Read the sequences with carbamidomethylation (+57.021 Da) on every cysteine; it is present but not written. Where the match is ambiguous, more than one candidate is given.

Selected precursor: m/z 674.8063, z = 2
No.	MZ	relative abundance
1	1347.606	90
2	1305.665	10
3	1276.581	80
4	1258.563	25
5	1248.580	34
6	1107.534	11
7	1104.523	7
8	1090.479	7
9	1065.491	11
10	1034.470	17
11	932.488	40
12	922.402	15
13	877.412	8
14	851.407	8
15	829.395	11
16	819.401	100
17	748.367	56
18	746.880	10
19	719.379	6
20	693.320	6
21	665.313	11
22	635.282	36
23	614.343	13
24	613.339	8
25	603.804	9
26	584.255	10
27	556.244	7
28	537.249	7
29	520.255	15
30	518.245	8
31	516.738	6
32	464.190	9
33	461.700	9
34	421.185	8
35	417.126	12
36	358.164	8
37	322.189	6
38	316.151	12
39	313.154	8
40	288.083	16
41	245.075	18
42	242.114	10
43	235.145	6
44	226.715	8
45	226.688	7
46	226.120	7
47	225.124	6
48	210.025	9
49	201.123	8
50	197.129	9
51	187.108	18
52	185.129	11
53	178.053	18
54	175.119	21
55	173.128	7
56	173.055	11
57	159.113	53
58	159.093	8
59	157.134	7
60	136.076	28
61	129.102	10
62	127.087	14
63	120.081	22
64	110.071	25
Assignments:
ion	m/z
b2	173.055
y1	175.119
b3	288.083
int(DEL)	358.164
b4	417.126
y3	421.185
y4	520.255
y5	635.282
y6	748.367
y7	819.401
y8	932.488
Likeliest peptide: GDDELAIDVMDR
ID confidence: confident, 99%
Calculated mass: 1347.5976 Da
Precursor mass error: +0.3 ppm
Share of listed intensity explained: 29%
Bond coverage: 9 of 11
Protein: Protein furry homolog-like (FRYL, O94915)
Location: 725-736
Observed mass: 1347.598 Da

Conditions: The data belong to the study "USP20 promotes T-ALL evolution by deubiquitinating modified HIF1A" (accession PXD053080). The sample analysed here came from Homo sapiens. Conditions of this sample: material: cell lysate immunoprecipitate; genotype: USP20-Flag overexpression; treatment: control IgG pull-down. Proteins were cut into peptides with trypsin. Which instrument? Orbitrap Exploris 480. Fragment peaks have been charge-reduced to 1+ wherever their charge could be determined.